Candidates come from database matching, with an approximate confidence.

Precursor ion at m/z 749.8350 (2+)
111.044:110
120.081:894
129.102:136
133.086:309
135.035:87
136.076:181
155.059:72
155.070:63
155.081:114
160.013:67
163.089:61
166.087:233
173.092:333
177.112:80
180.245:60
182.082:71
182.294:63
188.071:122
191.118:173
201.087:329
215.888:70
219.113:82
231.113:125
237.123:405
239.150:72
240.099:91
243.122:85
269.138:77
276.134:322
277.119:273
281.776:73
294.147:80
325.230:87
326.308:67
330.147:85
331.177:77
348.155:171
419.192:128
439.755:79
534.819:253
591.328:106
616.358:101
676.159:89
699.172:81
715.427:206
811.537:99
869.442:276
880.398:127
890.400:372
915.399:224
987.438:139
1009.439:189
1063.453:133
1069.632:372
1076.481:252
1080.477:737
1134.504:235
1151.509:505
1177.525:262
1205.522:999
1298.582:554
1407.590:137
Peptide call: AEFAAERDWEQF
Estimated confidence: very high
Modified residues: none
Theoretical neutral mass: 1497.6525 Da
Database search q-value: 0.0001
Source protein: dCTP pyrophosphatase 1 (DCTPP1, Q9H773)
Organism: Homo sapiens
Residues whose order the peaks leave open: A1-E2, R7-D8
Ion assignments:
imm F 120.081
y(1) 166.087
a(2) 173.092
int. FA-CO 191.118
b(2) 201.087
int. FA 219.113
y(2)-H2O 276.134
y(2)-NH3 277.119
y(2) 294.147
b(3)-H2O 330.147
b(3) 348.155
b(4) 419.192
y(6) 880.398
b(8) 890.400
y(7) 1009.439
y(8)-NH3 1063.453
b(9) 1076.481
y(8) 1080.477
y(9) 1151.509
a(10) 1177.525
b(10) 1205.522
y(10) 1298.582

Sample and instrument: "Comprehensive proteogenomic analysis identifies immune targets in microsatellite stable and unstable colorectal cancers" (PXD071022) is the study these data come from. Organism: Homo sapiens. Experimental condition: material: primary tumor tissue (sigmoid colon); clinical group: colon adenocarcinoma; extract: HLA class I peptides (W6/32 immunoprecipitation). The spectra come from peptides that were not subjected to protease digestion. Spectra were acquired on Orbitrap Ascend.